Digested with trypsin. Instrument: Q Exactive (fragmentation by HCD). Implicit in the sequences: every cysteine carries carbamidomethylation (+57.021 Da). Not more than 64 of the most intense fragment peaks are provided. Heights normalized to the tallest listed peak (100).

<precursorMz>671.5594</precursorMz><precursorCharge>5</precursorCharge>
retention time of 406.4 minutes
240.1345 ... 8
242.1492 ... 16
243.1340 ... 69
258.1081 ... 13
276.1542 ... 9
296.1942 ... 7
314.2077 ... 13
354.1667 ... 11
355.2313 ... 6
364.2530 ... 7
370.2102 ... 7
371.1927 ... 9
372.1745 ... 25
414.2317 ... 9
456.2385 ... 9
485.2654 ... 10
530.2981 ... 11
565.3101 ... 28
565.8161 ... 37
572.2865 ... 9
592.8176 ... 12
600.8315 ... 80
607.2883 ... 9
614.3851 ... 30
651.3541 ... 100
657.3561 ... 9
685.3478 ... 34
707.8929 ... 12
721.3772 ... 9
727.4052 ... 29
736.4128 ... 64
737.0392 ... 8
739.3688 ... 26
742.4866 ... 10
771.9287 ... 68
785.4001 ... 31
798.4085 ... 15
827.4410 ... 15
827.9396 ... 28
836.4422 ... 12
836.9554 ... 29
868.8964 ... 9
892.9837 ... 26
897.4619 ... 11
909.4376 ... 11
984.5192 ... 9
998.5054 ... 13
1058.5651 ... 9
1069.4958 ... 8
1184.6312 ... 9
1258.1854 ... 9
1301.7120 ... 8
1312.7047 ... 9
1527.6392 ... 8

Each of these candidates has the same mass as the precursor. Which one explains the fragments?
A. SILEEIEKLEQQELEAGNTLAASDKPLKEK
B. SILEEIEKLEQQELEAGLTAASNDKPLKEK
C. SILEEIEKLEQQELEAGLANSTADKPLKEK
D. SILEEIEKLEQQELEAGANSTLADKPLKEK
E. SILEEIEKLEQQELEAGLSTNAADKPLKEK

B, that is, SILEEIEKLEQQELEAGLTAASNDKPLKEK.

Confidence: high
Annotated peaks:
ion	m/z
y2	276.1542
y5	614.3851
y6	742.4866
y9	1058.5651
y10²⁺	565.3101
y11²⁺	600.8315
y12	1301.7120
y12²⁺	651.3541
y13²⁺	707.8929
y14²⁺	736.4128
y15²⁺	771.9287
y16²⁺	836.4422
y17²⁺	892.9837
b3	314.2077
b5	572.2865
b10	1184.6312
b10²⁺	592.8176
b11	1312.7047
b13²⁺	785.4001
y14-H2O²⁺	727.4052
y16-H2O²⁺	827.4410
y16-NH3²⁺	827.9396
b3-H2O	296.1942
b15-H2O²⁺	897.4619
internal AGL	242.1492
internal LE	243.1340
internal EQ	258.1081
internal LEE-H2O	354.1667
internal LEQ	371.1927
internal LEE	372.1745
y10²⁺ 13C	565.8161